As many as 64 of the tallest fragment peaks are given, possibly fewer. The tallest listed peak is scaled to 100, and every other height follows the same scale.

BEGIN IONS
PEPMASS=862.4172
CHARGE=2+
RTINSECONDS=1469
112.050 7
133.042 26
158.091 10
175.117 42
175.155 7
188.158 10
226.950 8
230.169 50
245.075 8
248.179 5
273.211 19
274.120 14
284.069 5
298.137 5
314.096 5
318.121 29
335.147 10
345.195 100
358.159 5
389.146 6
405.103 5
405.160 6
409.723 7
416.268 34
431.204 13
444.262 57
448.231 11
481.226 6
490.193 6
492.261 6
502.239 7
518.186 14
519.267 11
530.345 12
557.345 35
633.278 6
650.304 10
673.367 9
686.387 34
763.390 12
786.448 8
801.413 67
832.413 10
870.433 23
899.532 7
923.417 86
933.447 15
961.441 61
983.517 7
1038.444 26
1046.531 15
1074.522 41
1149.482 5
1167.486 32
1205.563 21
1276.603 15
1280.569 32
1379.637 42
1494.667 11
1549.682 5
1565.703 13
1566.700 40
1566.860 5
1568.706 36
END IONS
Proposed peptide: [TMT6plex]-DVIEDC[Carbamidomethyl]LMALC[Carbamidomethyl]R
Posterior probability: 0.99
Molecular formula: C68[13C]4H123N18[15N]O23S3 | Calculated monoisotopic mass: 1722.8306 Da | Order not fixed by the main ion series: none
Peak assignments: 345.195 b1 | 923.417 y7 | 801.413 b5 | 961.441 b6 | 444.262 b2 | 230.169 intact tag | 1379.637 y11 | 175.117 y1 | 1074.522 b7 | 557.345 b3 | 416.268 a2 | 686.387 b4 | 1167.486 y9 | 1280.569 y10 | 318.121 y2-NH3 | 133.042 imm C(cam) | 1038.444 y8 | 1205.563 b8 | 1276.603 b9 | 933.447 a6 | 1046.531 a7 | 274.120 int. C[Carbamidomethyl]L | 518.186 int. IEDC[Carbamidomethyl] | 431.204 y3-NH3 | 763.390 y6 | 519.267 y4 | 448.231 y3 | 335.147 y2 | 158.091 y1-NH3 | 650.304 y5 | 245.075 int. ED | 502.239 y4-NH3 | 405.160 int. C[Carbamidomethyl]LM | 389.146 int. DC[Carbamidomethyl]L | 633.278 y5-NH3 | 358.159 int. IED | 405.103 int. EDC[Carbamidomethyl] | 1149.482 y9-H2O

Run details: The peptides come from proteins digested with trypsin. For these spectra the fragmentation method was HCD.